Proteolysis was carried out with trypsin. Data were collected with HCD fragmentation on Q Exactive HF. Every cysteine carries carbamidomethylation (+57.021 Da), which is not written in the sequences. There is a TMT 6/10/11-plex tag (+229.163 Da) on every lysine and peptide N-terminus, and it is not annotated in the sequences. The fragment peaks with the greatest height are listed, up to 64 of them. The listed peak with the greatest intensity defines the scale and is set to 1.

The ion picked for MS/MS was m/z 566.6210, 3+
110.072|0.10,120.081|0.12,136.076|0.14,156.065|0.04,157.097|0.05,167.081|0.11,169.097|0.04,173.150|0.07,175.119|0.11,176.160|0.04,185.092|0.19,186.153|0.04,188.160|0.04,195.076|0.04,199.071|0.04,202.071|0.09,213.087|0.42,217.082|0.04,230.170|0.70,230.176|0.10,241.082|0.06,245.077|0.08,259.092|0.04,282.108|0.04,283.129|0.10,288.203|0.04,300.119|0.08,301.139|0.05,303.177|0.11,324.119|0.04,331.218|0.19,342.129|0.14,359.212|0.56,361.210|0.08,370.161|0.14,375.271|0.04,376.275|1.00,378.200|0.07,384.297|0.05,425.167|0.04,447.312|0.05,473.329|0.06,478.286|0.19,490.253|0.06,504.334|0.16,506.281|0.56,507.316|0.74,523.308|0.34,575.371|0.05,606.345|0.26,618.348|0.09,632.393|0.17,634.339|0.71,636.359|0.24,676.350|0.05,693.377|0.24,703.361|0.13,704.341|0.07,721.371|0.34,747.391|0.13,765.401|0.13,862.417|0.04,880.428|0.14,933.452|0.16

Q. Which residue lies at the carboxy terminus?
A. Lysine (K).

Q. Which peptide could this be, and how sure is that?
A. EFQSPDEEMK - 0.99

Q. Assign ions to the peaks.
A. 376.28 -> y1, 507.32 -> y2, 634.34 -> b3, 230.17 -> cleaved tag, 359.21 -> b1, 506.28 -> b2, 213.09 -> int. PD, 721.37 -> b4, 606.35 -> a3, 693.38 -> a4, 636.36 -> y3, 185.09 -> int. SP, 478.29 -> a2, 331.22 -> a1, 933.45 -> b6, 342.13 -> int. PDE, 880.43 -> y5, 765.40 -> y4, 747.39 -> y4-H2O, 703.36 -> b4-H2O, 120.08 -> imm(F), 167.08 -> int. SP-H2O, 618.35 -> y3-H2O, 245.08 -> int. DE, 300.12 -> int. SPD, 704.34 -> b4-NH3, 241.08 -> int. EE-H2O, 157.10 -> int. SP-CO, 324.12 -> int. PDE-H2O, 259.09 -> int. EE, 862.42 -> y5-H2O, 217.08 -> int. DE-CO, 282.11 -> int. SPD-H2O

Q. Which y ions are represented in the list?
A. y1, y2, y3, y4 and y5.

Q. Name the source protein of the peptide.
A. Splicing factor 3B subunit 1 (SF3B1, O75533), residues 776 to 785.